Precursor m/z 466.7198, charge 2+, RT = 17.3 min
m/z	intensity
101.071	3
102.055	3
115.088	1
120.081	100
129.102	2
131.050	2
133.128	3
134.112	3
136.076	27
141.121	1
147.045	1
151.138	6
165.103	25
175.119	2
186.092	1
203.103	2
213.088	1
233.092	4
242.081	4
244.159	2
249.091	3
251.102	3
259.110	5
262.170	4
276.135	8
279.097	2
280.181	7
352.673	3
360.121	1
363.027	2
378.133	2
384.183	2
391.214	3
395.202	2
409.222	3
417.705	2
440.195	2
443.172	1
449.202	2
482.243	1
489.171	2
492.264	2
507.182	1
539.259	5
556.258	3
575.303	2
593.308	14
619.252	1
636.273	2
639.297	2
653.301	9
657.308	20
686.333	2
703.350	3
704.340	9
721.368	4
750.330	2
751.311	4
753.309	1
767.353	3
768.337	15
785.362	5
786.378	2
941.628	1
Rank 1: FQTM[+15.9949]EEK[+4.0251]
Assignment confidence: 99%
Alternatives: none in contention
Mods: oxidation on M4 and a SILAC label on K7
Chemical formula: C39H57[2H]4N9O15S
Theoretical neutral mass: 931.4259 Da
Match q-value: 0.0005
Protein's organism: Homo sapiens
Order not shown by the fragments: none
Marked peaks: [(151.138, "y1"), (280.181, "y2"), (409.222, "y3"), (556.258, "y4"), (657.308, "y5"), (785.362, "y6"), (276.135, "b2"), (133.128, "y1-H2O"), (134.112, "y1-NH3"), (262.170, "y2-H2O"), (391.214, "y3-H2O"), (492.264, "y4-CH4SO"), (593.308, "y5-CH4SO"), (639.297, "y5-H2O"), (721.368, "y6-CH4SO"), (767.353, "y6-H2O"), (768.337, "y6-NH3"), (384.183, "y6-H2O 2+"), (259.110, "b2-NH3"), (249.091, "internal TM[+15.9949]"), (360.121, "internal TM[+15.9949]E-H2O"), (378.133, "internal TM[+15.9949]E"), (101.071, "imm Q"), (102.055, "imm E"), (120.081, "imm F")]

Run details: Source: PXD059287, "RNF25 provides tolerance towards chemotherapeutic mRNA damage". The sample comes from Homo sapiens. Conditions of this sample: strain: HAP1; material: cells; dose: 5 µM; time: 4 hours; extract: diGly (ubiquitin remnant) peptide enrichment. The protease used was trypsin. Instrument: Q Exactive Plus; fragmentation: HCD.